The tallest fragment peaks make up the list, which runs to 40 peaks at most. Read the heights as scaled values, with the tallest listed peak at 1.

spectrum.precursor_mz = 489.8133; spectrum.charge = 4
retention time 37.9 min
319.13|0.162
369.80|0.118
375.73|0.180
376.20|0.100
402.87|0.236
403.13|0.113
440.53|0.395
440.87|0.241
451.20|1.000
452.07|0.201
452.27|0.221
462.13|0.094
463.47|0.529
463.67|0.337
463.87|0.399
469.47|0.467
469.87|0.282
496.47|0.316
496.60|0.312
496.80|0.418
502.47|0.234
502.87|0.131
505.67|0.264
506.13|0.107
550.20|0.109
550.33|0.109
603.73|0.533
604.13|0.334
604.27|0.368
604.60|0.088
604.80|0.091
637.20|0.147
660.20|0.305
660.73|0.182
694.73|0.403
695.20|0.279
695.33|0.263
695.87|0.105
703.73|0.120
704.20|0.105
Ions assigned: 451.20 y_1 | 603.73 b_6++ | 452.07 y_1 isotope | 660.73 b_7++ | 550.20 y_2 | 704.20 b_8++
Leading candidate: [+304.2071]-SK[+304.2071]GEPVISVK[+304.2071] 0.99
Modified residues: a TMTpro tag on the N-terminus, a TMTpro tag on K2 and a TMTpro tag on K10; Molecular formula: C70[13C]21H157N15[15N]6O24; Theoretical neutral mass: 1955.2237 Da; Error: +0.2 ppm; Bonds covered: 4 of 9; Order taken from the database: S1-V6

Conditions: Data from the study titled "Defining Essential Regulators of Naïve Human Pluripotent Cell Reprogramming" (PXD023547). Sample source (organism): Homo sapiens. Proteins were subjected to digestion with trypsin. Setup: Orbitrap Fusion Lumos, CID. Fragment m/z values are accurate only to about 0.5.